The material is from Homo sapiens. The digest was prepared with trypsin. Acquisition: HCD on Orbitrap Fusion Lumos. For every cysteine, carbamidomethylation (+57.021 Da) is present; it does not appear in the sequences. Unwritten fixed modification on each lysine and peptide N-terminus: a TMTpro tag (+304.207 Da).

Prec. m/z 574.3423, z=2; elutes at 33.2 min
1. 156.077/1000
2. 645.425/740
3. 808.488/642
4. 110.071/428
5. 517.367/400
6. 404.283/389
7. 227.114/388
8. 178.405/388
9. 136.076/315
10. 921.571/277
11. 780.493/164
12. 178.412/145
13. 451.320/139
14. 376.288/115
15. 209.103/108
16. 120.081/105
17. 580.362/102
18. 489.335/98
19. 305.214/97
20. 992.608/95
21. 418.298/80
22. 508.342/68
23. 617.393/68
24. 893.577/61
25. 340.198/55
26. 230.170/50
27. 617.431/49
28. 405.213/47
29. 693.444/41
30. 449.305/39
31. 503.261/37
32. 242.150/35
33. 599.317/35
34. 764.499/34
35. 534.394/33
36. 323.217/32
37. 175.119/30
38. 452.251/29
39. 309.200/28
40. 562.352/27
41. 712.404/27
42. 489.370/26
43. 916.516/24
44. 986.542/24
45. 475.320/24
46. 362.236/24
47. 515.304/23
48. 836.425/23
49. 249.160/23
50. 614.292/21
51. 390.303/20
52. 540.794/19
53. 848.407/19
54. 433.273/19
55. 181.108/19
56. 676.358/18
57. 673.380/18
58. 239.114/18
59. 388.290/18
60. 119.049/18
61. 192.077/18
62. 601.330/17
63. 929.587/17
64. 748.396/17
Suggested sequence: VIQYLAH
Assignment confidence: high, 99%
PTMs: only the fixed ones
Elemental formula: C48[13C]7H87N11[15N]2O13
Theoretical neutral mass: 1146.6722 Da
Precursor mass error: -1.9 ppm
Specificity: one end was not made by the enzyme
Residues the ladder does not order: none
Identified fragments: imm(H) (110.071) | imm(Y) (136.076) | y1 (156.077) | y2-H2O (209.103) | y2 (227.114) | internal IQ (242.150) | whole tag (305.214) | y3 (340.198) | a1 (376.288) | b1 (404.283) | internal IQY (405.213) | a2 (489.370) | y4 (503.261) | b2 (517.367) | y5-NH3 (614.292) | a3 (617.431) | b3 (645.425) | a4 (780.493) | b4 (808.488) | a5 (893.577) | b5 (921.571) | b6 (992.608)